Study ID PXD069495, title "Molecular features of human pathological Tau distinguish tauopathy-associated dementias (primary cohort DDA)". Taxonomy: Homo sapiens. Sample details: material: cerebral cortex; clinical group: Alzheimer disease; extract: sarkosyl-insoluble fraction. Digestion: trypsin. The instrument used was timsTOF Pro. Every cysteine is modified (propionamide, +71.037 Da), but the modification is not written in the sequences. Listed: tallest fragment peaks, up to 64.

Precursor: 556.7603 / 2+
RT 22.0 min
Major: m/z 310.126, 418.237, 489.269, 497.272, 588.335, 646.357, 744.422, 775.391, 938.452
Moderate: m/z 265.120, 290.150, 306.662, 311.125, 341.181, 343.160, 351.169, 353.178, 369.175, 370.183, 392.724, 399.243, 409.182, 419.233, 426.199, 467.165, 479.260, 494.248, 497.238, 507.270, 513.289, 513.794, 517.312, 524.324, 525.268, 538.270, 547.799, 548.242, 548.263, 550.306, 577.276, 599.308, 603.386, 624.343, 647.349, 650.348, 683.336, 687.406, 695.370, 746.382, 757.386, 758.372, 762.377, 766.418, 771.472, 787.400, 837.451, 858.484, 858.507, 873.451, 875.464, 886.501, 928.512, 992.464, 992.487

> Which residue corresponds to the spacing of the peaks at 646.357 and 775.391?
The gap amounts to 129.034; the matching residue is glutamate (E) at residue mass 129.043.

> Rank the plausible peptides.
1. CYEEVKDR 99%

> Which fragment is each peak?
y(2) (290.150), a(2) (310.126), y(3) (418.237), b(3) (467.165), y(4) (517.312), p-NH3++ (548.242), y(5) (646.357), y(6)-H2O (757.386), y(6)-NH3 (758.372), y(6) (775.391), y(7) (938.452)